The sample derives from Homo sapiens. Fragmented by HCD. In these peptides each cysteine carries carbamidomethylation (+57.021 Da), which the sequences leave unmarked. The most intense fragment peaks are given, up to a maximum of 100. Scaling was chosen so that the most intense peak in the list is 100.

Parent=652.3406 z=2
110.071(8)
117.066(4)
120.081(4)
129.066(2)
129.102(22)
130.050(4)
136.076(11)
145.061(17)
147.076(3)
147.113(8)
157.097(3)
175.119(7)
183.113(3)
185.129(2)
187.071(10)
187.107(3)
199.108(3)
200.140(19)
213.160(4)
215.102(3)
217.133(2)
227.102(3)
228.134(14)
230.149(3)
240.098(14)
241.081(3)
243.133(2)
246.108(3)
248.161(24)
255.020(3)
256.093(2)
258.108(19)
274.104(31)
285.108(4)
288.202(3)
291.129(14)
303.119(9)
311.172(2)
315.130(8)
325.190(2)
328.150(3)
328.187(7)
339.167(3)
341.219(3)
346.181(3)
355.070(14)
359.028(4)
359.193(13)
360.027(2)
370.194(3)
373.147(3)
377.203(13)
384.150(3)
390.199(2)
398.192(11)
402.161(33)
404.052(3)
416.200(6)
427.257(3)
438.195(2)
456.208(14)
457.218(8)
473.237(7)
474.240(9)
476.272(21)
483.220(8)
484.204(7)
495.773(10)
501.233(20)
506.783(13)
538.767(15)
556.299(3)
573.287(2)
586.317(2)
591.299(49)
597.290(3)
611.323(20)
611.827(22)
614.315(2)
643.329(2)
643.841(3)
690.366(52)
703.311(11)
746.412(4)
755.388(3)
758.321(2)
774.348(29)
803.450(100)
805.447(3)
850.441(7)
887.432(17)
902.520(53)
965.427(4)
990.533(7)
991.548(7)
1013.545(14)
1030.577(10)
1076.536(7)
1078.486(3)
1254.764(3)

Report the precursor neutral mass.
In daltons, 1302.667, from (m/z − 1.00728) × 2.

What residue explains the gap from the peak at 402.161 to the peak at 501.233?
The difference is 99.072, which corresponds to valine (V), residue mass 99.068.

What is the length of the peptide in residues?
A total of 12 residues.

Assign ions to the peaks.
y7 803.450, y8 902.520, y6 690.366, y5 591.299, b4 402.161, b3 274.104, y2 248.161, y1-18 129.102, y4 476.272, b5 501.233, int EQ 258.108, int QV-28 200.140, b2 145.061, y9-17 1013.545, int EQ-18 240.098, int QV 228.134, y9-18^2 506.783, y3 377.203, y3-18 359.193, y9 1030.577, int GE 187.071, b5-18 483.220, int GEQ 315.130, y1 147.113, int LVD 328.187, b5-17 484.204, a5 473.237, int VL 213.160, a2 117.066, b4-18 384.150, a3 246.108, int VD 215.102, y2-18 230.149, int VD-28 187.107, b6-17 597.290, int VLVD 427.257, int QVL 341.219, b3-18 256.093, b6 614.315, a6 586.317, y5-18 573.287

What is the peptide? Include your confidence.
1. SGEQVLVDVETK (confidence 99%)

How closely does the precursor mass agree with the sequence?
Referenced to the computed m/z of 652.3406, the error is 0.0 ppm.

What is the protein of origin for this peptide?
Small ribosomal subunit protein mS25 (MRPS25, P82663), residues 82 to 93.